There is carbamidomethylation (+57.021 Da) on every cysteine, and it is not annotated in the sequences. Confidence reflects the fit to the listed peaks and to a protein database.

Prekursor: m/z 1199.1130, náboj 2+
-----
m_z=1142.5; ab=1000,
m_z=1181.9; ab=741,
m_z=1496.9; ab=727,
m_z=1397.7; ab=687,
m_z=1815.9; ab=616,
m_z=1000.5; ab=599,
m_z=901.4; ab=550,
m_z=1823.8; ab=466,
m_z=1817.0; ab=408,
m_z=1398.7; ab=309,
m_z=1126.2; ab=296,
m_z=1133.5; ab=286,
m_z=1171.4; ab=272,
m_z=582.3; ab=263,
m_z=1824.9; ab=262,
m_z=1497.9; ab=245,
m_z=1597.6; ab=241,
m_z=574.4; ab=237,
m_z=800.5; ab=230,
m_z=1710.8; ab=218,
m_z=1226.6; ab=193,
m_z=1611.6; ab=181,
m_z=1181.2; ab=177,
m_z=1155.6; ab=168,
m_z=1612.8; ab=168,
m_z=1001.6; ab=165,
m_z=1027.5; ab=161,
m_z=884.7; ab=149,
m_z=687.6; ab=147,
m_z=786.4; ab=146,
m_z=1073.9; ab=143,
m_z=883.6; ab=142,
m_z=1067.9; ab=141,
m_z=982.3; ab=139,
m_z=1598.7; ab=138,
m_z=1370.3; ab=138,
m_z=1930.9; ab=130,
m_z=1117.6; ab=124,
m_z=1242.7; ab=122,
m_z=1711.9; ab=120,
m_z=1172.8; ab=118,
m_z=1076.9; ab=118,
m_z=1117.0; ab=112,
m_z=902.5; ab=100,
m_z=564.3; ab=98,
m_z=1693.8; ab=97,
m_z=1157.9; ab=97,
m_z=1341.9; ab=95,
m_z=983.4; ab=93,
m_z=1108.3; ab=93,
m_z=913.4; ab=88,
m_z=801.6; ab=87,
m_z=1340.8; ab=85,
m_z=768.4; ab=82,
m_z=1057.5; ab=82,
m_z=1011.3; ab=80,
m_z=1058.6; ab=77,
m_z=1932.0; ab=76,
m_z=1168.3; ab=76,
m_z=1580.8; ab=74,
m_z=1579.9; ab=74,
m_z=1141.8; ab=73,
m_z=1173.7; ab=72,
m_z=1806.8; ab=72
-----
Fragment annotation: 564.3 (b6-18); 574.4 (y6); 582.3 (b6); 687.6 (y7); 768.4 (b8-18); 786.4 (b8); 800.5 (y8); 801.6 (y8+i); 901.4 (b9); 902.5 (b9+i); 913.4 (y9); 982.3 (b10-18); 1000.5 (b10); 1001.6 (b10+i); 1027.5 (y10); 1057.5 (b11); 1126.2 (b23^2); 1142.5 (y22^2); 1155.6 (y11); 1171.4 (b12); 1226.6 (y12); 1242.7 (b13); 1340.8 (y13); 1370.3 (b14); 1397.7 (y14); 1398.7 (y14+i); 1496.9 (y15); 1497.9 (y15+i); 1579.9 (b16-18); 1580.8 (b16-18+i); 1597.6 (b16); 1598.7 (b16+i); 1693.8 (b17-17); 1710.8 (b17); 1711.9 (b17+i); 1806.8 (b18-17); 1815.9 (y18); 1817.0 (y18+i); 1823.8 (b18); 1824.9 (b18+i); 1930.9 (y19); 1932.0 (y19+i)
Proposed peptides: {"GGHNTDGFDVGNAQNILISGAIVK": "high, 99%"}
Mods: none; Elemental formula: C103H165N31O35; Precursor mass error: +1.3 ppm; Share of listed intensity explained: 76%; Bond coverage: 15 of 23; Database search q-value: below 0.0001; Residues the ladder does not order: H3-T5, G7-F8, S19-V23

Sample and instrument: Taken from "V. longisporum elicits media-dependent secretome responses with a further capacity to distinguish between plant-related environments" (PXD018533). Sample from Verticillium longisporum. Recorded for this sample: strain: Vl43; material: culture supernatant (exoproteome); medium: simulated xylem medium; time: 4 days in test medium after 4 days pre-culture. Enzyme used for proteolysis: trypsin. Spectra were recorded on LTQ Orbitrap Velos using CID fragmentation. Low-resolution MS/MS; allow 0.5 m/z on fragment masses.